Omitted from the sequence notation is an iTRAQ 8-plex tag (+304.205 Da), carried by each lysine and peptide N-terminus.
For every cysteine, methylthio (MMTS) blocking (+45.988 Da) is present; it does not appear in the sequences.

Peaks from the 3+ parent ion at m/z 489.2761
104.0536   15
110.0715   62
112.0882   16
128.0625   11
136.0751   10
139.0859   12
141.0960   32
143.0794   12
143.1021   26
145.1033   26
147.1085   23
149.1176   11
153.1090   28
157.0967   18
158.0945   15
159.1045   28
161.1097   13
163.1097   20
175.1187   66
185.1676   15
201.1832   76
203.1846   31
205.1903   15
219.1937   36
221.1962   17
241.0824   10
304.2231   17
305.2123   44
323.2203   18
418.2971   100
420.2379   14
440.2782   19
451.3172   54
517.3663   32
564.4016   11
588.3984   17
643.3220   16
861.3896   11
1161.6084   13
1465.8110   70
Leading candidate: LVASMEEARR [highly likely]
PTMs: only the fixed ones | Formula: C54[13C]7H108N19[15N]O19S | Theoretical neutral mass: 1464.8026 Da | Precursor mass error: +2.7 ppm | Share of listed intensity explained: 37% | Bonds covered: 4 of 9 | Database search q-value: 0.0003 | From protein: Plectin (PLEC, Q15149) | Protein positions: 2685-2694 | Organism: Homo sapiens
Fragment ions: 104.0536 [immonium M], 112.0882 [immonium R-NH3], 158.0945 [y1-NH3], 175.1187 [y1], 305.2123 [whole tag], 418.2971 [b1], 517.3663 [b2], 588.3984 [b3], 643.3220 [y5-NH3], 861.3896 [y7-NH3], 1465.8110 [parent]

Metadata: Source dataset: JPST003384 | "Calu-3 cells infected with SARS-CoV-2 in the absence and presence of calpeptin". The sample comes from Homo sapiens. The study examines how the proteome of the human lung adenocarcinoma cell line Calu-3 changes on SARS-CoV-2 infection. Infection was done with and without calpeptin, a cysteine protease inhibitor that acts on the viral protease Mpro and on host cathepsin L and calpain. Each sample was fractionated, apparently by cation exchange, and the fractions were analysed by LC-MS/MS. Sample conditions: strain: Calu-3; material: cells. The proteins underwent trypsin digestion. For these measurements the instrument was TripleTOF 5600.